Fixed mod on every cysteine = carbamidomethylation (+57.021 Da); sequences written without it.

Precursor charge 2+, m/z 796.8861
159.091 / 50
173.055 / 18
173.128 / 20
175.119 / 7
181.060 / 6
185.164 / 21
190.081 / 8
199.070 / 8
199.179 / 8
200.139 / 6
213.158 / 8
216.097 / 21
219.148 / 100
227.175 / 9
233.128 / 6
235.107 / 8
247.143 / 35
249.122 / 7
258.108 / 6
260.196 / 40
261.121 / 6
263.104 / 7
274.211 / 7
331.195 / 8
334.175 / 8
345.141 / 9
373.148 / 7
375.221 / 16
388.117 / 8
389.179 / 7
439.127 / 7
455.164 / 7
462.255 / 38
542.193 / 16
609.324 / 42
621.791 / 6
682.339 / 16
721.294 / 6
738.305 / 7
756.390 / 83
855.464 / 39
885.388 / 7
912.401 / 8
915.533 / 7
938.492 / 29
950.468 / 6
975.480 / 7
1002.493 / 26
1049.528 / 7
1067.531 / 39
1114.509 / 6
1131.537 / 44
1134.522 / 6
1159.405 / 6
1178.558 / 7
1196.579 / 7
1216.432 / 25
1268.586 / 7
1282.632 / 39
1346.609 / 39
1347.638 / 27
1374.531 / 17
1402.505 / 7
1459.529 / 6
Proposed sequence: VFSQEM[Oxidation]VFFSDLK
Confidence: almost certain, 99%
Modifications: oxidation on M6; Elemental formula: C74H109N15O22S; Theoretical neutral mass: 1591.7592 Da; Precursor mass error: -1.0 ppm; Matched intensity: 53%; Bonds covered: 9 of 12; Neutral mass: 1591.758 Da; Order not shown by the fragments: V1-F2, Q4-E5, L12-K13
Explained peaks: 216.10 -> int SQ, 219.15 -> a2, 235.11 -> int FS, 247.14 -> b2, 258.11 -> int QE, 260.20 -> y2, 334.18 -> b3, 345.14 -> int SQE, 375.22 -> y3, 462.26 -> y4, 609.32 -> y5, 621.79 -> y10-NH3++, 738.31 -> b6, 756.39 -> y6, 855.46 -> y7, 938.49 -> y8-CH4SO, 1002.49 -> y8, 1067.53 -> y9-CH4SO, 1282.63 -> y11-CH4SO

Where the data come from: The biological material was derived from Homo sapiens. Conditions of this sample: material: monocyte culture supernatant (secretome); method: SDS-PAGE in-gel digest, nanoLC-MS/MS Q Exactive HCD, label-free. Fragmentation was carried out by HCD.